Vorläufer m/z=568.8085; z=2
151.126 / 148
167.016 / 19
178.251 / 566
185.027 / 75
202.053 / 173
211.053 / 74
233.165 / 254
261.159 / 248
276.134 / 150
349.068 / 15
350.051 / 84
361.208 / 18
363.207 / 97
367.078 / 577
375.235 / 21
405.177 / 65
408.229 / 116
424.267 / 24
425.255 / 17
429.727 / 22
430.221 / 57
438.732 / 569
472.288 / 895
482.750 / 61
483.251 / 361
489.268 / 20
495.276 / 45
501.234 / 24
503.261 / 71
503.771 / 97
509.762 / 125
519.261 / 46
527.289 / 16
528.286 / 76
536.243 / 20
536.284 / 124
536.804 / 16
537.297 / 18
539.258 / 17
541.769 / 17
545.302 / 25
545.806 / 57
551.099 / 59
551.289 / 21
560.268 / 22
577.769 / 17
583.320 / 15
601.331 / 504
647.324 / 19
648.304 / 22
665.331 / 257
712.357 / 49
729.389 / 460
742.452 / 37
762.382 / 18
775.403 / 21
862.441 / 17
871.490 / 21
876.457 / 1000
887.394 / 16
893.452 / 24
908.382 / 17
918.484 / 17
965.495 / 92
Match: FLFQEPRSI [almost certain, 99%]
Modifications: none
Chemical formula: C54H81N13O14
Mass error: -0.1 ppm
Share of listed intensity explained: 61%
Bonds covered: 8 of 8
Taxon: Homo sapiens
Residues the ladder does not order: none
Interpreted peaks: 375.235 y3 +RSI, 472.288 y4 +P, 601.331 y5 +E, 729.389 y6 +Q, 876.457 y7 +F, 438.732 y7^2, 495.276 y8^2 +L, 261.159 b2 +FL, 408.229 b3 +F, 536.284 b4 +Q, 665.331 b5 +E, 762.382 b6 +P, 918.484 b7 +R, 503.261 b8^2 +S, 583.320 y5-H2O, 712.357 y6-NH3, 429.727 y7-H2O^2, 430.221 y7-NH3^2, 519.261 b4-NH3, 647.324 b5-H2O, 648.304 b5-NH3, 233.165 a2, 276.134 int. FQ, 405.177 int. FQE

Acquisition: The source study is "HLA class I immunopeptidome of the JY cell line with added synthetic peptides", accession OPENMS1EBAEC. The sample originates from Homo sapiens. Digestion protocol: none (no protease). Precursor fragmentation: CID.